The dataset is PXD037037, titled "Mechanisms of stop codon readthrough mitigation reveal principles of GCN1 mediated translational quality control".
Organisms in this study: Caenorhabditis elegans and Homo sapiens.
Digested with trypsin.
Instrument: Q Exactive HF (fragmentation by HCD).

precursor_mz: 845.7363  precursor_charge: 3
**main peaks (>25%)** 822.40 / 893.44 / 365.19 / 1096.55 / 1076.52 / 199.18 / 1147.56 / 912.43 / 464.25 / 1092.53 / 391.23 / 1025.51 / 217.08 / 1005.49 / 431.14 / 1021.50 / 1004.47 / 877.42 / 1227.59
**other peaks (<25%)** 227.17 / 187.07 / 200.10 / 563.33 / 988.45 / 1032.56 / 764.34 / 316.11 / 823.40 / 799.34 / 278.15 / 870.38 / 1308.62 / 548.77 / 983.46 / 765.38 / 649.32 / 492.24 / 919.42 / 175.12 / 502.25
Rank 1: LISGEHM[Oxidation]GALAMSEAQAGSDVVSMK (prob. 99%)
Modifications: oxidation on M7
Chemical formula: C104H175N29O38S3
Calculated mass: 2534.1815 Da
Precursor error: +2.2 ppm
Taxon: Caenorhabditis elegans
Residues whose order the peaks leave open: S3-A9, S13-E14, S19-D20, M24-K25
Marked peaks:
199.18 a2
200.10 int AQ
217.08 int SE
227.17 b2
278.15 y2
365.19 y3
464.25 y4
502.25 y10-18^2+
548.77 b11^2+
563.33 y5
765.38 y7
822.40 y8
893.44 y9
912.43 b9
1004.47 y10-17
1021.50 y10
1025.51 b10
1092.53 y11
1096.55 b11
1227.59 b12
1308.62 y13
Probable co-eluting peptide: DAEDLAAQLDQETSGK, 2+, precursor 845.89. Ions: b2 187.07, b3 316.11, b4 431.14, y6 649.32, y7 764.34, y8 877.42, y9 1005.49, y10 1076.52, y11 1147.56